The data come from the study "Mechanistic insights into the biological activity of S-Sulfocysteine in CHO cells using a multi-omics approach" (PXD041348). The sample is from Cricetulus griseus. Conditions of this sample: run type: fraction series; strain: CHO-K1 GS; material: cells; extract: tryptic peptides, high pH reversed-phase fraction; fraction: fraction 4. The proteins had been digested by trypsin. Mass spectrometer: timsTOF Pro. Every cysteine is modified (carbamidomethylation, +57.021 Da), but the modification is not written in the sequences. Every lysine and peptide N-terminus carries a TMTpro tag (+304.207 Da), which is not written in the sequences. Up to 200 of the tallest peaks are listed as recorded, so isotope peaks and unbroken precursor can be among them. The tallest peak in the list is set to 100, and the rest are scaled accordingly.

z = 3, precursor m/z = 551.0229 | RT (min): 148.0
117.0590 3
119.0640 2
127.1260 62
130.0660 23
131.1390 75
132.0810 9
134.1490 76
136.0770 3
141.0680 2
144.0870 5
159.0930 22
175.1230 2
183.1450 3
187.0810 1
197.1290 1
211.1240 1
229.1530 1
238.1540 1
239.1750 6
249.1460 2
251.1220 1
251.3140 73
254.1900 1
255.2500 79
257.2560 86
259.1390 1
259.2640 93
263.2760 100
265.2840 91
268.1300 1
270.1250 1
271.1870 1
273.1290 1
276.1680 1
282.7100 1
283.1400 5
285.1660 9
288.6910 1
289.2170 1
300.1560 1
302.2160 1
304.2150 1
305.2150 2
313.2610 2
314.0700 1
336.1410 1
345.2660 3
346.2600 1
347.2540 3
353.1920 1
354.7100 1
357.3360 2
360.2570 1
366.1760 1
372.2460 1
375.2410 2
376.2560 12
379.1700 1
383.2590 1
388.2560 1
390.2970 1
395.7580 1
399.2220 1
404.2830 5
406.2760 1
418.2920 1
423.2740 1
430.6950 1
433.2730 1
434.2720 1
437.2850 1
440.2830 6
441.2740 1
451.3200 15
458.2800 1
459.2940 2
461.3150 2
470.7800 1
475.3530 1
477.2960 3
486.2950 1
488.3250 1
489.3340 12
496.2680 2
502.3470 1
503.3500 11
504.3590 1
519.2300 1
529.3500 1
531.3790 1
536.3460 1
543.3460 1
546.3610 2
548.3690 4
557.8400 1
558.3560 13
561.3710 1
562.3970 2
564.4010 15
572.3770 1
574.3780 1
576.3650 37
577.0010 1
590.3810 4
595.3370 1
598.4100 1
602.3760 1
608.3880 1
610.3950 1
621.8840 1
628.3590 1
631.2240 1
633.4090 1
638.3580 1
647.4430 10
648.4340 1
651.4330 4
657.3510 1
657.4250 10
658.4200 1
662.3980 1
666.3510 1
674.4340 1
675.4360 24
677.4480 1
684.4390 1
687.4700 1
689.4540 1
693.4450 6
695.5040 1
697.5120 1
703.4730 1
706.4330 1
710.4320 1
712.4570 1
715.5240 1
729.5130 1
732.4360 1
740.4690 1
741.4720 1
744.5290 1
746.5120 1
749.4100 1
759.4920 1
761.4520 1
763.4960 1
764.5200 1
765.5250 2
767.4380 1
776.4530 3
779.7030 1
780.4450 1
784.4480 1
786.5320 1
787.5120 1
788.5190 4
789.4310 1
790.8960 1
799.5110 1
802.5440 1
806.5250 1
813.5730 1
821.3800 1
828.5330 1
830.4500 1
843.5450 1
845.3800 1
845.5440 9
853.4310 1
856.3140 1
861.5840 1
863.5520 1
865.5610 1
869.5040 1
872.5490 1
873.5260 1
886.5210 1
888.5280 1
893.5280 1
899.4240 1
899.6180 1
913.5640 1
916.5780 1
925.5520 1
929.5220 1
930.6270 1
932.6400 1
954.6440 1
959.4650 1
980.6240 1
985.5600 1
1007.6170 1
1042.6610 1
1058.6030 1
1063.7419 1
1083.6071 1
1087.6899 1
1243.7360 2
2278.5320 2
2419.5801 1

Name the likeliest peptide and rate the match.
ALSVIGLELK
ID confidence: 0.99

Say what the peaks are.
m/z 127.1260: reporter ion
m/z 131.1390: reporter ion
m/z 134.1490: reporter ion
m/z 282.7100: y2^2
m/z 305.2150: tag ion
m/z 376.2560: b1
m/z 423.2740: y5-18^2
m/z 451.3200: y1
m/z 489.3340: b2
m/z 529.3500: y7-18^2
m/z 548.3690: a3
m/z 558.3560: b3-18
m/z 564.4010: y2
m/z 576.3650: b3
m/z 647.4430: a4
m/z 657.4250: b4-18
m/z 675.4360: b4
m/z 693.4450: y3
m/z 788.5190: b5
m/z 806.5250: y4
m/z 845.5440: b6
m/z 863.5520: y5